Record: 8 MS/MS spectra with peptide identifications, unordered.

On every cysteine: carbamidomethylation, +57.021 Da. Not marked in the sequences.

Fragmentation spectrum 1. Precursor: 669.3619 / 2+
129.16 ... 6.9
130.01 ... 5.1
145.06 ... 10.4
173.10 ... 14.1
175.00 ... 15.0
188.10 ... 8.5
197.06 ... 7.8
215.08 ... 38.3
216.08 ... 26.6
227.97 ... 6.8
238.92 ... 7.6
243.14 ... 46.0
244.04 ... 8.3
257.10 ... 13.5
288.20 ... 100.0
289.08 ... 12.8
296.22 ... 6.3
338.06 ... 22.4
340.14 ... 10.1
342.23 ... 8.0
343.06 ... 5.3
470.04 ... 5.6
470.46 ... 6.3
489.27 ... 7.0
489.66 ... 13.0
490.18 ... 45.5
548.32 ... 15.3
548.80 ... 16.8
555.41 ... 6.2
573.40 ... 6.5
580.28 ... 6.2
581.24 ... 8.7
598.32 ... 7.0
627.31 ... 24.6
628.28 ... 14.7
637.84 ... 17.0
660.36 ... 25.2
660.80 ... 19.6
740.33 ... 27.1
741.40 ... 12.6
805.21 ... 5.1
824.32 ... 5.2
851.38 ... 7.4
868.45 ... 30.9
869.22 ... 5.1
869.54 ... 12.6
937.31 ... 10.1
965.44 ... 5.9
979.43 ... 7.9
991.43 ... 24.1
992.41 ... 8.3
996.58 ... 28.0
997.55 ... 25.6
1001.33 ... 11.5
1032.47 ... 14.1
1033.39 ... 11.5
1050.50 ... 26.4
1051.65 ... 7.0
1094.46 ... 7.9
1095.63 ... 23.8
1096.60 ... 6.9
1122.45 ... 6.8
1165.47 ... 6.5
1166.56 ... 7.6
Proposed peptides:
* ELVQQIHSDIR | near certain
Precursor error: -0.5 ppm
Explained intensity: 56%
Bonds covered: 8 of 10
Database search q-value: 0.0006
Assigned peaks: 175.00 y1, 215.08 a2, 243.14 b2, 288.20 y2, 342.23 b3, 490.18 y4, 548.32 y9++, 580.28 b5-H2O, 581.24 b5-NH3, 598.32 b5, 627.31 y5, 660.36 parent-H2O++, 740.33 y6, 741.40 y6 M+1, 851.38 y7-NH3, 868.45 y7, 979.43 y8-NH3, 996.58 y8, 1032.47 b9-H2O, 1033.39 b9-H2O M+1, 1050.50 b9, 1051.65 b9 M+1, 1095.63 y9, 1096.60 y9 M+1

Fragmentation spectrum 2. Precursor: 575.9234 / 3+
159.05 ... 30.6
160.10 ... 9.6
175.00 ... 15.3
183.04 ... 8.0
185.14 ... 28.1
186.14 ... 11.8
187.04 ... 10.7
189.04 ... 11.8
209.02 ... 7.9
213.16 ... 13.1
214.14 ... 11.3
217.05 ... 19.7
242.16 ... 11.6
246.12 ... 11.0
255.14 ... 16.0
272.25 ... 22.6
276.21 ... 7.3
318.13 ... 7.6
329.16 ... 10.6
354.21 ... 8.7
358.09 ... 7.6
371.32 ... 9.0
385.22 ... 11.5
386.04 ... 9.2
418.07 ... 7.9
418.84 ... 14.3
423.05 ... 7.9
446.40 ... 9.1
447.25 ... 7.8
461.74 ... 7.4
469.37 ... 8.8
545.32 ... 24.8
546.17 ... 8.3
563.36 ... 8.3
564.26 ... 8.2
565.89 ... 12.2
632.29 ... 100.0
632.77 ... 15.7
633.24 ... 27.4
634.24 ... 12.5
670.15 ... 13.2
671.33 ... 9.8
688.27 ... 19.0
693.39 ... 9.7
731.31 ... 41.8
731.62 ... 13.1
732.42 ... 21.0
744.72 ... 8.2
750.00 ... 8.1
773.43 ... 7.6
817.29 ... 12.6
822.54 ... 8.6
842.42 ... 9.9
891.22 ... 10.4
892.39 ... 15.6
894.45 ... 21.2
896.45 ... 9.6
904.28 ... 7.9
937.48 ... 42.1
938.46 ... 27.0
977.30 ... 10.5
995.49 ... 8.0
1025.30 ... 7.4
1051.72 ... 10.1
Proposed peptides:
* QIEDSDFCVSCIPR | near certain
Precursor error: -0.8 ppm
Explained intensity: 33%
Bonds covered: 10 of 13
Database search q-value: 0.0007
Assigned peaks: 175.00 y1, 242.16 b2, 255.14 y2-NH3, 272.25 y2, 354.21 b3-NH3, 371.32 b3, 385.22 y3, 418.07 b7++, 446.40 y7++, 545.32 y4, 546.17 y4 M+1, 632.29 y5, 688.27 b6, 731.31 y6, 995.49 b8

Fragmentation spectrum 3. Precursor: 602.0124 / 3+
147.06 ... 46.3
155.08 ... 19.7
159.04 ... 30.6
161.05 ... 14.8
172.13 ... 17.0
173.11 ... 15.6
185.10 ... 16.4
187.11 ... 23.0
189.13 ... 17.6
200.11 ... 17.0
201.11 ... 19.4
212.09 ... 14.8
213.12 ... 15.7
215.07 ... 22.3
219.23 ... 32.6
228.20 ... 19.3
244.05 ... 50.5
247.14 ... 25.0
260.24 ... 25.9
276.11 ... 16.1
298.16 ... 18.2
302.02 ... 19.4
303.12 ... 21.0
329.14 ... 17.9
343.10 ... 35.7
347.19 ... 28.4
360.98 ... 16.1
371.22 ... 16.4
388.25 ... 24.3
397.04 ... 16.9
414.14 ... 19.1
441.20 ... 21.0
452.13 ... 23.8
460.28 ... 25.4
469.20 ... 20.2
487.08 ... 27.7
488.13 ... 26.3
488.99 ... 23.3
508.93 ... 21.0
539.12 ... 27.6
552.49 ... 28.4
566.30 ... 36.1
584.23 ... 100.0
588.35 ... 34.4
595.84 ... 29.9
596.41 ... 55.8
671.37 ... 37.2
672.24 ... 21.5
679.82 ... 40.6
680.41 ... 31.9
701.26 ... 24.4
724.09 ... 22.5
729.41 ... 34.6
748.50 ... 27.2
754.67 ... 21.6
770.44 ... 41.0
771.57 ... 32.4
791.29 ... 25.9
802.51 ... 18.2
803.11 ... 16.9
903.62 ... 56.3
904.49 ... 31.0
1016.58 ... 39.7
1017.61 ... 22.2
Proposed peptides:
* QAFVDQVITTIKAEIK | near certain
Precursor error: +0.6 ppm
Explained intensity: 32%
Bonds covered: 11 of 15
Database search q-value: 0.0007
Assigned peaks: 147.06 y1, 172.13 a2, 200.11 b2, 260.24 y2, 329.14 b3-H2O, 347.19 b3, 371.22 y3-H2O, 452.13 y8++, 460.28 y4, 508.93 y9++, 552.49 b10++, 588.35 y5, 679.82 y12++, 729.41 y13++, 802.51 y7, 803.11 y14++, 903.62 y8, 904.49 y8 M+1, 1016.58 y9, 1017.61 y9 M+1

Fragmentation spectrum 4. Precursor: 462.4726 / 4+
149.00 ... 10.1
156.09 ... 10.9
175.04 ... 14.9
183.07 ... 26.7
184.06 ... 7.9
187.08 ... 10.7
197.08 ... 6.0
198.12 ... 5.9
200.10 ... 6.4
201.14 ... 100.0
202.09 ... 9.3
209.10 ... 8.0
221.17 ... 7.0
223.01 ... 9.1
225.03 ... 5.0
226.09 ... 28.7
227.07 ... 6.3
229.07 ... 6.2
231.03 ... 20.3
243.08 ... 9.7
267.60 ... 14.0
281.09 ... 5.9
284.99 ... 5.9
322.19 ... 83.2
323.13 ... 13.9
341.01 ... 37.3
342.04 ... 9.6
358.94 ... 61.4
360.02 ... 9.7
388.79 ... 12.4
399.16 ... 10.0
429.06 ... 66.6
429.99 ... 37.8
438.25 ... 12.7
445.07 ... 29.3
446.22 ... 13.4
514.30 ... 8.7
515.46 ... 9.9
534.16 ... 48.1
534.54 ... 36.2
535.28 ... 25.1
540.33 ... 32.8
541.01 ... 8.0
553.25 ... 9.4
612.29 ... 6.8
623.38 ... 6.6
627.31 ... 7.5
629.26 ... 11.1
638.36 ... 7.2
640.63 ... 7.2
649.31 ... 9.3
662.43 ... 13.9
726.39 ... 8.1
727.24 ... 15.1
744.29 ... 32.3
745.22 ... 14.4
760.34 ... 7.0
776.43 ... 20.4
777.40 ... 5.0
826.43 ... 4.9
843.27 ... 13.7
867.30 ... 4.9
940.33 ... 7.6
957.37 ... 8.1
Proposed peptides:
* DLQRNDDDVNKPDFR | near certain
Precursor error: +0.4 ppm
Explained intensity: 39%
Bonds covered: 10 of 14
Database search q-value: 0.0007
Assigned peaks: 175.04 y1, 201.14 a2, 229.07 b2, 322.19 y2, 388.79 y6++, 429.06 b7++, 438.25 y7++, 534.16 y4, 540.33 y13+++, 553.25 y9++, 627.31 b5, 662.43 y5, 776.43 y6, 777.40 y6 M+1

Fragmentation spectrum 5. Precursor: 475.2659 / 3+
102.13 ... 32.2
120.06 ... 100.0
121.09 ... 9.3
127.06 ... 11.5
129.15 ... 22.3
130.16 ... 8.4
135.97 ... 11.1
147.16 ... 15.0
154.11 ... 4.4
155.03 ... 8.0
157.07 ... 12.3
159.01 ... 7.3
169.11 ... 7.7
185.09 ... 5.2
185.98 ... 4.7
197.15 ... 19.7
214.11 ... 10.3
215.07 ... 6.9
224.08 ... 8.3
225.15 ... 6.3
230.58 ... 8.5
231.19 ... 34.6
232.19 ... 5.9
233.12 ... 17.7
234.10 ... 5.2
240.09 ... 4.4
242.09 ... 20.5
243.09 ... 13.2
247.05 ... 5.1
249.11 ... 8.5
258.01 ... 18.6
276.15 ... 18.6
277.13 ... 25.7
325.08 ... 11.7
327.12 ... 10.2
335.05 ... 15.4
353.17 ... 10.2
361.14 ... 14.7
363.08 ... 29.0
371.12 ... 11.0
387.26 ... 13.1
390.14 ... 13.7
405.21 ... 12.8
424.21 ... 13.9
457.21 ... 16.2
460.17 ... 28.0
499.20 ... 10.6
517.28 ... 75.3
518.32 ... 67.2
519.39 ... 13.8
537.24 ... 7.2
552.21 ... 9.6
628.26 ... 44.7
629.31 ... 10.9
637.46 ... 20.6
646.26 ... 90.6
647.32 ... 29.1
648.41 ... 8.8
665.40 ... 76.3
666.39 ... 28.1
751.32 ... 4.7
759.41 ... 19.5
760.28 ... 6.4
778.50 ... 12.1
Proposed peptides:
* KLYLFIEGPSEK | near certain
Precursor error: +0.0 ppm
Explained intensity: 50%
Bonds covered: 9 of 11
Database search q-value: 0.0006
Assigned peaks: 120.06 immonium F, 135.97 immonium Y, 147.16 y1, 214.11 a2, 230.58 y4++, 242.09 b2, 276.15 y2, 363.08 y3, 387.26 b3-H2O, 405.21 b3, 460.17 y4, 499.20 y5-H2O, 517.28 y5, 646.26 y6, 647.32 y6 M+1, 665.40 b5, 666.39 b5 M+1, 759.41 y7, 760.28 y7 M+1, 778.50 b6

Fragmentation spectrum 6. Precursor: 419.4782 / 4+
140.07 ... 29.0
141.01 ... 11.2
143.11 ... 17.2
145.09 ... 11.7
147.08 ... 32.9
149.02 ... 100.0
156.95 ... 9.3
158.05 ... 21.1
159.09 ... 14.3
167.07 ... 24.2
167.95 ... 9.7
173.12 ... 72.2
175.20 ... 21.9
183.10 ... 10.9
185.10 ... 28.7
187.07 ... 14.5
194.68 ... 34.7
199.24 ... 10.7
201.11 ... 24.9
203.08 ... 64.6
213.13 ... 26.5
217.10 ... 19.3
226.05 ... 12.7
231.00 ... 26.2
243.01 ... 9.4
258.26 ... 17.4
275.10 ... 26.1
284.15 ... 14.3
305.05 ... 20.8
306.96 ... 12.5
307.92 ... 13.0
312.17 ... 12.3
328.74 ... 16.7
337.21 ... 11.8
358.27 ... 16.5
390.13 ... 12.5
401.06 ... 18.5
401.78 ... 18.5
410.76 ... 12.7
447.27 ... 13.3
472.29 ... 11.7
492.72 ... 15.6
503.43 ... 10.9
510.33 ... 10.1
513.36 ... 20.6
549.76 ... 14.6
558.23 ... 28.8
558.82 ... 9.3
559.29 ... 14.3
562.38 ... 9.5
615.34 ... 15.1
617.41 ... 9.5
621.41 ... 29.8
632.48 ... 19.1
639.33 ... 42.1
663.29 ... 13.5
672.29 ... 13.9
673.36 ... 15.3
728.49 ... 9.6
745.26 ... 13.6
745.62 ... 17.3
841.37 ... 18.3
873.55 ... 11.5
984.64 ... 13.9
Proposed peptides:
* TETDLNQKLEDIKK | near certain
Precursor error: +0.1 ppm
Explained intensity: 28%
Bonds covered: 11 of 13
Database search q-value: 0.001
Assigned peaks: 147.08 y1, 194.68 y3++, 203.08 a2, 213.13 b2-H2O, 231.00 b2, 275.10 y2, 401.78 b7++, 447.27 b4, 503.43 y4, 558.23 y9++, 615.34 y10++ or y5-NH3, 632.48 y5, 672.29 y11++, 745.26 y6, 873.55 y7

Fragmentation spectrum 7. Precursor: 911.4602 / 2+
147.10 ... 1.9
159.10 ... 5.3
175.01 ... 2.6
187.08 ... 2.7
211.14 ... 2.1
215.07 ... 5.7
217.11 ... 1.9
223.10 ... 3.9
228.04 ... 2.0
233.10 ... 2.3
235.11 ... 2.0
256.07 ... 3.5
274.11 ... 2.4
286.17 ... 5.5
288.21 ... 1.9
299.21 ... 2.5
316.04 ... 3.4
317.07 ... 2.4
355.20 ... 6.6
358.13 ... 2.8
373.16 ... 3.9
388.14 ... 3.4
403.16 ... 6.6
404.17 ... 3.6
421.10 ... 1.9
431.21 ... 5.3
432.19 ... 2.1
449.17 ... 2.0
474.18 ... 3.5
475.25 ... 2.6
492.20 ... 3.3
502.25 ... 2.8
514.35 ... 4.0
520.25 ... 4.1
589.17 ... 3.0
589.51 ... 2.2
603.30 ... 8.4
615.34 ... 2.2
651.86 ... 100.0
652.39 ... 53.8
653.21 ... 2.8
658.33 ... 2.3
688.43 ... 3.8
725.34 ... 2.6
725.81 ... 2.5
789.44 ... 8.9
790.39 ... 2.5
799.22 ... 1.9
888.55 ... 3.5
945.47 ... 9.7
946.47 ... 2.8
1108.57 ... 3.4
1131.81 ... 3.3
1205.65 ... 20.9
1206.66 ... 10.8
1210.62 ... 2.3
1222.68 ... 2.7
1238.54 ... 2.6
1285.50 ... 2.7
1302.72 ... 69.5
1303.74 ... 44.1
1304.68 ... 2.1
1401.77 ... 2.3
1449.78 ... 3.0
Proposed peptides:
* VDASFPPYGVTVGQATGR | near certain
Precursor error: +0.1 ppm
Explained intensity: 68%
Bonds covered: 11 of 17
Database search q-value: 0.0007
Assigned peaks: 175.01 y1, 187.08 a2, 215.07 b2, 286.17 b3, 355.20 b4-H2O, 373.16 b4, 492.20 a5, 502.25 b5-H2O, 514.35 y5-H2O, 520.25 b5, 603.30 y12++, 651.86 y13++, 688.43 y7, 789.44 y8, 790.39 y8 M+1, 888.55 y9, 945.47 y10, 946.47 y10 M+1, 1108.57 y11, 1205.65 y12, 1206.66 y12 M+1, 1302.72 y13, 1303.74 y13 M+1, 1401.77 b14-NH3, 1449.78 y14

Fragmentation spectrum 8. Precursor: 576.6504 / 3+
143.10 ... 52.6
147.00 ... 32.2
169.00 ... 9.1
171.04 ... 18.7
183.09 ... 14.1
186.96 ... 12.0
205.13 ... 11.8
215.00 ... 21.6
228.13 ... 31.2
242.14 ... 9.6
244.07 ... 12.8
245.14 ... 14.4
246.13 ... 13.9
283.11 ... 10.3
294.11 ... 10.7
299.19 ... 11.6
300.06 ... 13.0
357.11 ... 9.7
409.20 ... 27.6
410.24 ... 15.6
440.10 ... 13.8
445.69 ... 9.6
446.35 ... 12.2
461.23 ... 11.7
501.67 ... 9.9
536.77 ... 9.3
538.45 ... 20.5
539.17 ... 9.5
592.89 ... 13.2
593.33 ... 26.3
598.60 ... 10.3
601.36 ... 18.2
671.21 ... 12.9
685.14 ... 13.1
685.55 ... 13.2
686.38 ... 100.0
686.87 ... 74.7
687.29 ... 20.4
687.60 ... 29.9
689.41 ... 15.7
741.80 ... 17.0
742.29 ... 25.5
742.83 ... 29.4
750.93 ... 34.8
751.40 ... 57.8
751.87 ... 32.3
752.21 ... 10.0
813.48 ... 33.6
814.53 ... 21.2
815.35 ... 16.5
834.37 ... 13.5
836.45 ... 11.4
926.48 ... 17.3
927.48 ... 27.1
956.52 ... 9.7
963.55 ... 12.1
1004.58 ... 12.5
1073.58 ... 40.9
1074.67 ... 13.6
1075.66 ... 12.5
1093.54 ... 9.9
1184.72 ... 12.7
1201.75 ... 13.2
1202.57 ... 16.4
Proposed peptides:
* GGLEGIQFIKFEYVK | near certain
Precursor error: -0.0 ppm
Explained intensity: 36%
Bonds covered: 10 of 14
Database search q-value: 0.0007
Assigned peaks: 147.00 y1, 205.13 y3++, 228.13 b3, 246.13 y2, 357.11 b4, 409.20 y3, 601.36 y9++, 686.38 y11++, 741.80 b13++ or y12-H2O++, 751.40 y12++, 813.48 y6, 814.53 y6 M+1, 836.45 y14++, 926.48 y7, 1073.58 y8, 1074.67 y8 M+1, 1201.75 y9

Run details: Taxonomy: Arabidopsis thaliana. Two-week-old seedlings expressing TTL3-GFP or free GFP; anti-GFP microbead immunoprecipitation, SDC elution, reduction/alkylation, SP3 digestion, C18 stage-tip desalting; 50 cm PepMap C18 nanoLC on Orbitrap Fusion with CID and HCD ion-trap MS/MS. The digest was prepared with trypsin. Spectrometer: Orbitrap Fusion. The fragment scans are low resolution (about ±0.5 m/z).